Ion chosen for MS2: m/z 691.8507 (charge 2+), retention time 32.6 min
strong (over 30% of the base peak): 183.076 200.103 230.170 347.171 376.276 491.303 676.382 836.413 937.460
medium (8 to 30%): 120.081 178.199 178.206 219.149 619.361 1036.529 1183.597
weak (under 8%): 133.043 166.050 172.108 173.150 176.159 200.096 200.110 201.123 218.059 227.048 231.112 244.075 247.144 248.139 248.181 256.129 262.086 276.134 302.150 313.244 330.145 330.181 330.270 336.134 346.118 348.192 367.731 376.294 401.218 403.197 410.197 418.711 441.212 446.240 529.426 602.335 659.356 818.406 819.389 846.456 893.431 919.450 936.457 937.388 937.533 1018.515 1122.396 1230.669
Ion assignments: y1 +K(tmt) = 376.276; y2 +D = 491.303; y3 +Q = 619.361; y4 +G = 676.382; y5 +C(cam) = 836.413; y5^2 = 418.711; y6 +T = 937.460; y7 +V = 1036.529; y8 +F = 1183.597; b2 +AQ = 200.103; b3 +F = 347.171; b4 +V = 446.240; y3-17 = 602.335; y4-17 = 659.356; y5-18 = 818.406; y5-17 = 819.389; y5-17^2 = 410.197; y6-18 = 919.450; y7-18 = 1018.515; b2-17 = 183.076; b3-17 = 330.145; a2 = 172.108; int VT = 201.123; int C(cam)G = 218.059; int FV-28 = 219.149; int TC(cam)-18 = 244.075; int FV = 247.144; int QF-28 = 248.139; int TC(cam) = 262.086; int QF = 276.134; int FVT-18 = 330.181; int C(cam)GQ = 346.118; int FVT = 348.192; F immonium = 120.081; C(cam) immonium = 133.043; whole tag = 230.170
Potential peptides: {"AQFVTC(cam)GQDK(tmt)": "99%"}
Elemental formula: C56[13C]4H96N15[15N]O19S; Monoisotopic mass: 1381.6863 Da; Precursor error: +0.4 ppm; Share of listed intensity explained: 87%; Cleavages seen: 8 of 9; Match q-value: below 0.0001; Source protein: Echinoderm microtubule-associated protein-like 2 (Eml2, Q7TNG5); Position in protein: 390-399; Taxon: Mus musculus; Observed mass: 1381.687 Da

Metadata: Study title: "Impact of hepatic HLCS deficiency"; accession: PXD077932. The sample originates from Mus musculus. Conditions of this sample: run type: fraction series; material: liver; genotype: Hlcs floxed; time: 24 h fasted; tmt mix: eGFP-injected control and iCre-injected Hlcs liver knockout; fraction: 24. The enzyme used for digestion was trypsin. Instrument = Orbitrap Fusion Lumos; fragmentation = HCD.